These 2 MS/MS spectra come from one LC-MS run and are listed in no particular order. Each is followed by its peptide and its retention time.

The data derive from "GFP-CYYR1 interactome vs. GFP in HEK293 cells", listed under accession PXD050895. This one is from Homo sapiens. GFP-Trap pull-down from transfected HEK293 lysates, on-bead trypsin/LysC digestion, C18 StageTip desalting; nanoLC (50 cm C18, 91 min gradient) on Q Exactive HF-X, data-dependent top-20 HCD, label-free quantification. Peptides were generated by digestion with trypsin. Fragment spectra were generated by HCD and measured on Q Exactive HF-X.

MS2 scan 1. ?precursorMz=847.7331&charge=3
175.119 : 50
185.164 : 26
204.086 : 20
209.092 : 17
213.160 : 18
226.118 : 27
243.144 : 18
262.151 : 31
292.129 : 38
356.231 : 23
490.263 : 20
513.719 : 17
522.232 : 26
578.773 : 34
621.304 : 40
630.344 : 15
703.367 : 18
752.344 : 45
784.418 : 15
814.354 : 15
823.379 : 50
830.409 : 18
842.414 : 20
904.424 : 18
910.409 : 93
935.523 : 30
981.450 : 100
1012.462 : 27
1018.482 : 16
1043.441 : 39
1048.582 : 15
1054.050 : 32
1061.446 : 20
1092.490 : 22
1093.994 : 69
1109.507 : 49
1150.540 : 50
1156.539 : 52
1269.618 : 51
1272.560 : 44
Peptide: AFNTDHQTQLLYQASAMMVESR
Conf.: 0.99
Matched peaks: 175.119 [y1+], 262.151 [y2+], 292.129 [int. YQ], 490.263 [y4+], 513.719 [b9-NH3++], 522.232 [b9++], 578.773 [b10++], 621.304 [y5+], 752.344 [y6+], 814.354 [b7+], 823.379 [y7+], 910.409 [y8+], 981.450 [y9+], 1043.441 [b9+], 1092.490 [y10-NH3+], 1109.507 [y10+], 1156.539 [b10+], 1269.618 [b11+], 1272.560 [y11+]
Elution time: 74.4 minutes

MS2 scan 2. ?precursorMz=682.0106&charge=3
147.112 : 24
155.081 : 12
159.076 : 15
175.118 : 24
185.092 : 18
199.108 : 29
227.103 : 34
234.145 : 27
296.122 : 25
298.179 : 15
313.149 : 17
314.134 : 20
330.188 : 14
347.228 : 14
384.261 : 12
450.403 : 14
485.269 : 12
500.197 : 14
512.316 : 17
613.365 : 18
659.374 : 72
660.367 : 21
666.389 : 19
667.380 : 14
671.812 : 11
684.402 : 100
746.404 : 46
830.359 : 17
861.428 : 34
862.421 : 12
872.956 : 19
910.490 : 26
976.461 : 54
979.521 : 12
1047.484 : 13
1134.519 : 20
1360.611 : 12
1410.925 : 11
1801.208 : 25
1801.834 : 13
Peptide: KAALQTAPESADDSPSQLSK
Conf.: 0.99
Matched peaks: 147.112 [y1+], 159.076 [int. SA], 185.092 [int. SP], 199.108 [int. PE-CO], 227.103 [int. PE], 234.145 [y2+], 296.122 [int. PES-H2O], 298.179 [b6-H2O++], 313.149 [int. PSQ], 314.134 [int. PES], 330.188 [y6++], 347.228 [y3+], 384.261 [b4+], 500.197 [int. PESAD], 512.316 [b5+], 613.365 [b6+], 659.374 [y6+], 666.389 [b7-H2O+], 667.380 [b7-NH3+], 671.812 [y13-H2O++], 684.402 [b7+], 746.404 [y7+], 861.428 [y8+], 910.490 [b9+], 976.461 [y9+], 979.521 [b10-H2O+], 1047.484 [y10+], 1134.519 [y11+], 1360.611 [y13+]
Elution time: 33.8 minutes